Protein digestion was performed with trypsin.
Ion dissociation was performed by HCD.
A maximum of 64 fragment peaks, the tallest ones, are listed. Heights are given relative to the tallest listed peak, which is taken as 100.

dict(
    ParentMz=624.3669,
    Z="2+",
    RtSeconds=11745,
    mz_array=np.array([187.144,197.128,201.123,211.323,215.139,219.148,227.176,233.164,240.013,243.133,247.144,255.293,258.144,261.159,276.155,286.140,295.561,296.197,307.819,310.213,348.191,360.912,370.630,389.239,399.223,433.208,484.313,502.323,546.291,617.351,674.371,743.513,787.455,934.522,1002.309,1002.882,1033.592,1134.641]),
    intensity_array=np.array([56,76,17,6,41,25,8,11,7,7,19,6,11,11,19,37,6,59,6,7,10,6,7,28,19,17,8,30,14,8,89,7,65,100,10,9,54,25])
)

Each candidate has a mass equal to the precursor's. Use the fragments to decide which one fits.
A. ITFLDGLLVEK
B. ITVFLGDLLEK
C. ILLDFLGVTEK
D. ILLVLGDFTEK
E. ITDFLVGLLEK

The answer is B.

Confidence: 99%
Peak annotations: y2 = 276.16, y3 = 389.24, y4 = 502.32, y5 = 617.35, y6 = 674.37, y7 = 787.46, y8 = 934.52, y9 = 1033.59, y10 = 1134.64, b2 = 215.14, y2-H2O = 258.14, y4-H2O = 484.31, b2-H2O = 197.13, b3-H2O = 296.20, a2 = 187.14, internal TV = 201.12, internal VF-CO = 219.15, internal LL = 227.18, internal FL-CO = 233.16, internal LE = 243.13, internal VF = 247.14, internal FL = 261.16, internal LGD = 286.14, internal TVF = 348.19, internal LGDL = 399.22, internal FLGD = 433.21